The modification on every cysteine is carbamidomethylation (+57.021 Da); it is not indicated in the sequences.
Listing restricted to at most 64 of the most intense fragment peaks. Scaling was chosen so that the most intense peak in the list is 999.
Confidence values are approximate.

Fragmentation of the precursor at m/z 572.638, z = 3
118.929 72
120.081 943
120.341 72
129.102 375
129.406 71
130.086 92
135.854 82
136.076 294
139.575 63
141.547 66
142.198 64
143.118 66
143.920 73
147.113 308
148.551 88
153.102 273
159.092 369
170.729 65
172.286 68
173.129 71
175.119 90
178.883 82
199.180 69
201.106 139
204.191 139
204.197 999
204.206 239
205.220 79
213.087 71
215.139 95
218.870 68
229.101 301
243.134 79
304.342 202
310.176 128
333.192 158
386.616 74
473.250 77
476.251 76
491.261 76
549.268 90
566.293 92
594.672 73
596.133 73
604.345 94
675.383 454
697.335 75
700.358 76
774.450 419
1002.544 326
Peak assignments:
  147.113 y1 +K
  333.192 y2 +W
  491.261 y4 +GT
  604.345 y5 +L
  675.383 y6 +A
  774.450 y7 +V
  1002.544 y9 +PM
  129.102 y1-H2O
  130.086 y1-NH3
  473.250 y4-H2O
  566.293 b6-NH3
  697.335 b7-NH3
  159.092 immonium W
Match: LNNGALMPMVALGTWK - 90%
Modifications: none; Molecular formula: C77H126N20O20S2; Theoretical neutral mass: 1714.8899 Da; Cleavages seen: 7 of 15; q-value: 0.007; Residues whose order the peaks leave open: L1-M7, P8-M9, G13-T14

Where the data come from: The proteins underwent trypsin digestion. MS instrument: Q Exactive.